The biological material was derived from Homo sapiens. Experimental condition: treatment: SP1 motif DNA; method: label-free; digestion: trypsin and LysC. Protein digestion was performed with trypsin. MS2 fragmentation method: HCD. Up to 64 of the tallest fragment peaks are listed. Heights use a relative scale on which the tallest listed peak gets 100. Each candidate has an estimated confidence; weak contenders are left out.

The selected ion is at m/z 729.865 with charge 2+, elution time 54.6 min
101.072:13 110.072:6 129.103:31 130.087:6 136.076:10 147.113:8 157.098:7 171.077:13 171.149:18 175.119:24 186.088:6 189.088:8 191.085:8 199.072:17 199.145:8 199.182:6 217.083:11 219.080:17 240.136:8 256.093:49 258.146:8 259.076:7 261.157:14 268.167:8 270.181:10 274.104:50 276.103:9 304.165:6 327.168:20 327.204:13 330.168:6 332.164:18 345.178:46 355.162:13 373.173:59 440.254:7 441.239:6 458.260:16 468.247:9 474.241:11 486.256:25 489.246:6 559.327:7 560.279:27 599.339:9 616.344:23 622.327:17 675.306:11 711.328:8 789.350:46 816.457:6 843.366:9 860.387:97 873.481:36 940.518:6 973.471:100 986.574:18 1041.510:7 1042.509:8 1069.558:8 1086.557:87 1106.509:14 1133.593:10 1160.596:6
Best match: N[+0.9840]TGVILANDANAER (near certain)
Modified residues: deamidation on N1; Molecular formula: C59H99N19O24; Calculated mass: 1457.7110 Da; Cleavages seen: 11 of 13; Protein's organism: Homo sapiens; Observed mass: 1457.715 Da
Identified fragments:
| m/z | ion |
|---|---|
| 129.103 | internal-GV-CO |
| 157.098 | internal-GV |
| 175.119 | y1 |
| 186.088 | internal-AN |
| 189.088 | a2 |
| 199.072 | b2-H2O |
| 217.083 | b2 |
| 240.136 | internal-TGV-H2O |
| 256.093 | b3-H2O |
| 258.146 | internal-TGV |
| 270.181 | internal-GVI |
| 274.104 | b3 |
| 304.165 | y2 |
| 345.178 | a4 |
| 355.162 | b4-H2O |
| 373.173 | b4 |
| 458.260 | a5 |
| 468.247 | b5-H2O |
| 486.256 | b5 |
| 489.246 | y4 |
| 560.279 | y5 |
| 599.339 | b6 |
| 675.306 | y6 |
| 789.350 | y7 |
| 843.366 | y8-NH3 |
| 860.387 | y8 |
| 973.471 | y9 |
| 1086.557 | y10 |